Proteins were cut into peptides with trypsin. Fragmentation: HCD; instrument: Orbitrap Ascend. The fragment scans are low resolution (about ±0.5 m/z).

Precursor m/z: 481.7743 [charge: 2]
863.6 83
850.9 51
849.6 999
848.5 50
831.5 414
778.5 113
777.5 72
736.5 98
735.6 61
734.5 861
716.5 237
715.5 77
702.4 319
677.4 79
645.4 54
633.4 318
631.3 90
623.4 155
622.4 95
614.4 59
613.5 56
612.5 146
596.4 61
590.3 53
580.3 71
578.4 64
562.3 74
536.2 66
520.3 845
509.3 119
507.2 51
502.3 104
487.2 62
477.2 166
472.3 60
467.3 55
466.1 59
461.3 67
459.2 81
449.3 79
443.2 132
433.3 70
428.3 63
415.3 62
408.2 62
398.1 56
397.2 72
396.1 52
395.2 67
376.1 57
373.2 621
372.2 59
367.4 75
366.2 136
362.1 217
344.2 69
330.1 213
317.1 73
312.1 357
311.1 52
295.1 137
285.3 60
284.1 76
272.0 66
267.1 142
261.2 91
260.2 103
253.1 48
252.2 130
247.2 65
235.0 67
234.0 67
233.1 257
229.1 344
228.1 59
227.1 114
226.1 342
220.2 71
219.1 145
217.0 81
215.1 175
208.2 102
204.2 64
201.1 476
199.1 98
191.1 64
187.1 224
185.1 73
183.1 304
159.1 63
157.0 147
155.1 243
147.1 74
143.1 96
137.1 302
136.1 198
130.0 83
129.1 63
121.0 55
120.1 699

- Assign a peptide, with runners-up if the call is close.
  LDTIFFAK[Label:13C(6)15N(2)] [secure, 99%]

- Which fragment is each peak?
  Imm-F 120.1
y1-H2O 137.1
y1 155.1
a2 201.1
y2-H2O 208.2
y2 226.1
b2 229.1
b3-H2O 312.1
b3 330.1
y3 373.2
a4 415.3
b4 443.2
y4-H2O 502.3
y4 520.3
b5 590.3
y5 633.4
y6 734.5
y6 M+1 735.6
y7 849.6

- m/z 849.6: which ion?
  Peak m/z 849.6 -> y7: the last 7 residues (DTIFFAK), charge 1+.

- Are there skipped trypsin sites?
  Zero.

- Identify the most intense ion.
  m/z 849.6 represents y7, namely the last 7 residues (DTIFFAK), charge 1+.